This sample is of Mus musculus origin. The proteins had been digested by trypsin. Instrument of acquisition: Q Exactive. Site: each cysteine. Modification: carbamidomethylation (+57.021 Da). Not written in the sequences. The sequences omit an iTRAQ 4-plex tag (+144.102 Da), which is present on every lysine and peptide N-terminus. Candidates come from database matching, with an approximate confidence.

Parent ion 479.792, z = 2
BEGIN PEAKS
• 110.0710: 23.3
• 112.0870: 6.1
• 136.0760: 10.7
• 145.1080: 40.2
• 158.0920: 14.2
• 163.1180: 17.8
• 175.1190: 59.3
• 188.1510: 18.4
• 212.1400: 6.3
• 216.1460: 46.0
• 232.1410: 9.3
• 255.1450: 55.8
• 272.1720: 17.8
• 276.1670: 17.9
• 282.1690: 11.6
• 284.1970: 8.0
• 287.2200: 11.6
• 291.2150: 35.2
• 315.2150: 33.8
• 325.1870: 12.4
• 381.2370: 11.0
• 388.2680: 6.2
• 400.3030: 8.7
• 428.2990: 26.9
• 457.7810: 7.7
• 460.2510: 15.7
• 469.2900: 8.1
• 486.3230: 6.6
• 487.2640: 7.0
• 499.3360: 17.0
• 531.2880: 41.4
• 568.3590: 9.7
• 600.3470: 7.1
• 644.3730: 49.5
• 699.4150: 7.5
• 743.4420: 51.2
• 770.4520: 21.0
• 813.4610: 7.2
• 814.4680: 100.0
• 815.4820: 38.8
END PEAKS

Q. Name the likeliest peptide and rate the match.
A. AVLASTPR - firm

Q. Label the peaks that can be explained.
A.
mz,ion
175.12,y1
272.17,y2
460.25,y4
531.29,y5
644.37,y6
743.44,y7
216.15,b1
315.22,b2
428.30,b3
499.34,b4
158.09,y1-NH3
255.15,y2-NH3
568.36,b5-H2O
188.15,a1
287.22,a2
400.30,a3
284.20,internal-VLA
112.09,Imm-R-NH3
145.11,intact tag